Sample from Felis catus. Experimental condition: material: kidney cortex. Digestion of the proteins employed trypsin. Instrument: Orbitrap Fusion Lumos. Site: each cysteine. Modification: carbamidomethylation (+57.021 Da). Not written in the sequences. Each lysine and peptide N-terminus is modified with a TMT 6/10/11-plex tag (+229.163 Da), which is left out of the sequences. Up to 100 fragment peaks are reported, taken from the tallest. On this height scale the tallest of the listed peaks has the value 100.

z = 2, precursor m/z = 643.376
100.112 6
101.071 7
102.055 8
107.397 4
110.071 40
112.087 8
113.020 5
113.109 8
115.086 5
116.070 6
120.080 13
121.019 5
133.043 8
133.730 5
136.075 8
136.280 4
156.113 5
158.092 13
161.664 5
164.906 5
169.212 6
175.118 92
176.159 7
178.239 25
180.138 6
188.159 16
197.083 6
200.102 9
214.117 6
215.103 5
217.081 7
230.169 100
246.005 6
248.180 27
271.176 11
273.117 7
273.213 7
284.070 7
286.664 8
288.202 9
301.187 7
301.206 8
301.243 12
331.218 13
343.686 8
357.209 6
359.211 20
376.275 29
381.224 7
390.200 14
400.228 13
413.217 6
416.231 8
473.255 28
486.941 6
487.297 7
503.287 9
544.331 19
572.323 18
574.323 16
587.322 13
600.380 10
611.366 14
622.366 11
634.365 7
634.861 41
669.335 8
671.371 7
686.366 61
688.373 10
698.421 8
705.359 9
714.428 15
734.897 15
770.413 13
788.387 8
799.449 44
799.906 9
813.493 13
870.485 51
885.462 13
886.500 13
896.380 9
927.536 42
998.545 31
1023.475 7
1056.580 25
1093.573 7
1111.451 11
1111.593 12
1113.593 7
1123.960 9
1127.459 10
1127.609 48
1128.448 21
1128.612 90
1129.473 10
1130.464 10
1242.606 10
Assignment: ENVNLAQIR (confident, 99%)
PTMs: only the fixed ones; Explained intensity: 44%; Bond coverage: 8 of 8; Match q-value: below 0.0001; Source protein: Coatomer subunit delta (ARCN1, A0ABI8ACA0); Species: Felis catus; Measured neutral mass: 1284.737 Da
Ion assignments:
mz,ion
101.071,imm Q
102.055,imm E
112.087,imm R-NH3
158.092,y1-NH3
175.118,y1
230.169,intact tag
271.176,y2-NH3
288.202,y2
331.218,a1
359.211,b1
473.255,b2
487.297,y4
544.331,a3
572.323,b3
600.380,y5
634.365,p-H2O++
634.861,p-NH3++
669.335,b4-NH3
686.366,b4
714.428,y6
799.449,b5
813.493,y7
870.485,b6
927.536,y8
998.545,b7